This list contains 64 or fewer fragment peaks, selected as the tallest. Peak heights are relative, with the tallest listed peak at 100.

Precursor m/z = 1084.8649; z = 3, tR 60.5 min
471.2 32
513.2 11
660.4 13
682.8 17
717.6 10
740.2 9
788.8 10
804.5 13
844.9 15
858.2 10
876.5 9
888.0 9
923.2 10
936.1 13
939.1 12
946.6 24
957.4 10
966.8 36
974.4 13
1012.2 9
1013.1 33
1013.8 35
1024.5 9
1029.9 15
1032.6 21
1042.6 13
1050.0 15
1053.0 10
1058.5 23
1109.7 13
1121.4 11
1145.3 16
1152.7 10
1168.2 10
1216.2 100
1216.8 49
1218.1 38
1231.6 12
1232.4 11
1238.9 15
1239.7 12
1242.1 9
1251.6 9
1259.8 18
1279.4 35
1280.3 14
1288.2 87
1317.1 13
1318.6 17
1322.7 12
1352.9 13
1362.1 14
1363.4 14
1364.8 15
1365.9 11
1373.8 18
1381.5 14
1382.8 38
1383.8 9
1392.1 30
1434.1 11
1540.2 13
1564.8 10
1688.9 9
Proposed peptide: (fo)-TSLGSGFGSPSVTDSRPLNPSAYSSSTLPAQR
Match confidence: unlikely
Measured neutral mass: 3251.573 Da
Peaks accounted for:
471.2 32 y4
513.2 11 b6-H2O
660.4 13 b7-H2O
682.8 17 none
717.6 10 none
740.2 9 y14++
788.8 10 none
804.5 13 none
844.9 15 y16++
858.2 10 none
876.5 9 none
888.0 9 b18++
923.2 10 y17++
936.1 13 b19-H2O++
939.1 12 none
946.6 24 y9
957.4 10 none
966.8 36 y18++
974.4 13 none
1012.2 9 none
1013.1 33 y30+++
1013.8 35 none
1024.5 9 y19++
1029.9 15 none
1032.6 21 none
1042.6 13 none
1050.0 15 none
1053.0 10 none
1058.5 23 none
1109.7 13 y10
1121.4 11 none
1145.3 16 b23-H2O++
1152.7 10 none
1168.2 10 none
1216.2 100 y23++
1216.8 49 none
1218.1 38 none
1231.6 12 none
1232.4 11 none
1238.9 15 none
1239.7 12 none
1242.1 9 none
1251.6 9 none
1259.8 18 y24++
1279.4 35 y25-H2O++
1280.3 14 none
1288.2 87 y25++
1317.1 13 none
1318.6 17 none
1322.7 12 none
1352.9 13 none
1362.1 14 y26++
1363.4 14 none
1364.8 15 y13
1365.9 11 y13 isotope
1373.8 18 none
1381.5 14 none
1382.8 38 b28-H2O++
1383.8 9 none
1392.1 30 b28++
1434.1 11 y28++
1540.2 13 b31++
1564.8 10 b16
1688.9 9 y16

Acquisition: Organisms in this study: Mus musculus and Rattus norvegicus. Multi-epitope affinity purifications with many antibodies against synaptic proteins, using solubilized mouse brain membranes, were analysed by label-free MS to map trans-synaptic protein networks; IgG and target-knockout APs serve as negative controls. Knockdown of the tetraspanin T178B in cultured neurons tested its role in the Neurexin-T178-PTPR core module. Sample details: material: brain membrane fraction; treatment: affinity purification with anti-RTN4R; method: Orbitrap Elite, CID top10. Enzyme: trypsin. MS2 resolution: low (0.5 m/z tolerance).